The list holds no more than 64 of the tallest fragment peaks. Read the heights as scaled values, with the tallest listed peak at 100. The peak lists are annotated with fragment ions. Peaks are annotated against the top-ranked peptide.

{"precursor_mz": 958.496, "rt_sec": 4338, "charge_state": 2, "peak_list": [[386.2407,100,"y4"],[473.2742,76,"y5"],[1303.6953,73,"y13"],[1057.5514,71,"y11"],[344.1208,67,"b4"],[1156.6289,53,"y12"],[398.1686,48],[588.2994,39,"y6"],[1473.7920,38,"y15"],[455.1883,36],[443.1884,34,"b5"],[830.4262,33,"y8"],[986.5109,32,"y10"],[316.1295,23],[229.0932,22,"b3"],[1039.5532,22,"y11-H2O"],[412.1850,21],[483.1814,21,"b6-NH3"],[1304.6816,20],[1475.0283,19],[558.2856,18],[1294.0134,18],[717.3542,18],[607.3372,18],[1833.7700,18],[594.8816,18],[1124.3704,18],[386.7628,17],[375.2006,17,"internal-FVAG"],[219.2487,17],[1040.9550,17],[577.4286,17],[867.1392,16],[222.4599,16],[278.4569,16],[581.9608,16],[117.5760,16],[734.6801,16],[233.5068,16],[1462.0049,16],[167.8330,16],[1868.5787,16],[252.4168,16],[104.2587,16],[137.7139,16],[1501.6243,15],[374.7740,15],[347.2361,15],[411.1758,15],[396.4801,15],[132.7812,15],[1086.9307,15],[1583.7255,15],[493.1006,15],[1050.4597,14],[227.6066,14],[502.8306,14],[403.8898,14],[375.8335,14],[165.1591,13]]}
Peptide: GGNDVGIFVAGVLEDSPAAK
Estimated confidence: 99%
Alternative assignments: none found
PTMs: none; Elemental formula: C84H134N22O29; From protein: Tight junction protein 1 (TJP1, Q07157); Protein positions: 439-458; Organism: Homo sapiens; Observed mass: 1914.977 Da; Residues whose order the peaks leave open: G1-N3, G6-I7, G11-V12, L13-E14, P17-K20

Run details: The sample was obtained from Homo sapiens. Conditions of this sample: clinical group: histologically normal; time: adult; material: kidney; extract: basic reversed-phase peptide fractionation; method: basic reversed-phase fractionation, LTQ Orbitrap Velos; fraction: 20. Peptides were fragmented with HCD.